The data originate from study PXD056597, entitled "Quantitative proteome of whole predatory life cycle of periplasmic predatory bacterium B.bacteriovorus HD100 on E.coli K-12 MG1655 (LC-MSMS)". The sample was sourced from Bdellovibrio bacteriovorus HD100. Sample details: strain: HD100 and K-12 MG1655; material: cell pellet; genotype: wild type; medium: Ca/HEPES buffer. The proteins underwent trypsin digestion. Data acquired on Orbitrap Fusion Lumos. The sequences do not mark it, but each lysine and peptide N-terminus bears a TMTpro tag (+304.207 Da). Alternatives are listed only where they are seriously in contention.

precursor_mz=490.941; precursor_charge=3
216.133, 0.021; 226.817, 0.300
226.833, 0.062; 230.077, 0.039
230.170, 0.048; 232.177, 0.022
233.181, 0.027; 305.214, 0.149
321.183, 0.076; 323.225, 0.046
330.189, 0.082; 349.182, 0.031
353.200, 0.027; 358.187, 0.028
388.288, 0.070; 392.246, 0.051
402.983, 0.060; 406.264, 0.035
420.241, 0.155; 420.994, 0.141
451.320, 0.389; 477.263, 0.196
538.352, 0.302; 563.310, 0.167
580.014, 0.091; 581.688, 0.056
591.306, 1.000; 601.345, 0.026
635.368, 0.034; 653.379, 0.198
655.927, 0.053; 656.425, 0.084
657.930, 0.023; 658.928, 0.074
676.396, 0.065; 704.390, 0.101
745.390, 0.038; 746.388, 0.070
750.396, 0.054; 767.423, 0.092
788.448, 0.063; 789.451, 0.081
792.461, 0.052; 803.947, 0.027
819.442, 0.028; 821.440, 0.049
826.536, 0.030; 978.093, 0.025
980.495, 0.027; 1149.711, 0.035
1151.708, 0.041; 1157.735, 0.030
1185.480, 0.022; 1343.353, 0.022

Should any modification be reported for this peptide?
No modifications to list.

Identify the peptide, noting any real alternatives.
DGNINDSK
Assignment confidence: 0.99

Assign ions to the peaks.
{"internal ND": 230.077, "cleaved tag": 305.214, "a1": 392.246, "b1": 420.241, "y1": 451.320, "b2": 477.263, "y2": 538.352, "a3": 563.310, "b3": 591.306, "y3-H2O": 635.368, "y3": 653.379, "a4": 676.396, "b4": 704.390, "y4-NH3": 750.396, "y4": 767.423}

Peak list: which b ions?
b1, b2, b3 and b4.

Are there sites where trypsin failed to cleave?
There are none.

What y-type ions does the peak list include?
y1, y2, y3 and y4.